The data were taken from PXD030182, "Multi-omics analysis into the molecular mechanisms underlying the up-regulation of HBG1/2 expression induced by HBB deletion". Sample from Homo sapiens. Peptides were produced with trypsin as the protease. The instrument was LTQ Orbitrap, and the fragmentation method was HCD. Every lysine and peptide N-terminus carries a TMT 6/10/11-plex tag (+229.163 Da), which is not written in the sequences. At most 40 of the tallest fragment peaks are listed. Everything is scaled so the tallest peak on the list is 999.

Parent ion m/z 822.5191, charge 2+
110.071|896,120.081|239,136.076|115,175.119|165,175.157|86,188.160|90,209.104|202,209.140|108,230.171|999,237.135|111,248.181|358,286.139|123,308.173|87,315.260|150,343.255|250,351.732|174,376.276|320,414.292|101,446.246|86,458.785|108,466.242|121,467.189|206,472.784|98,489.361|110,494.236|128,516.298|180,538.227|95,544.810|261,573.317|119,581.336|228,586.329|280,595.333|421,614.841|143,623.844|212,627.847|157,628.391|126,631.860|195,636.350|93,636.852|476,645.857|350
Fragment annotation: 376.276 = y1 +K; 489.361 = y2 +I; 343.255 = b1 +L; 414.292 = b2 +A; 628.391 = b4 +VD; 315.260 = a1; 230.171 = tag ion
Peptide matches:
1) LAVDLSEVVIK (0.90)
Theoretical neutral mass: 1643.0275 Da
Bond coverage: 5 of 10
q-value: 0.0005
Protein: Transformation/transcription domain-associated protein (TRRAP, Q9Y4A5)
Position in protein: 2005-2015
Protein's organism: Homo sapiens
Neutral mass: 1643.024 Da
Residues the ladder does not order: V3-D4, L5-V9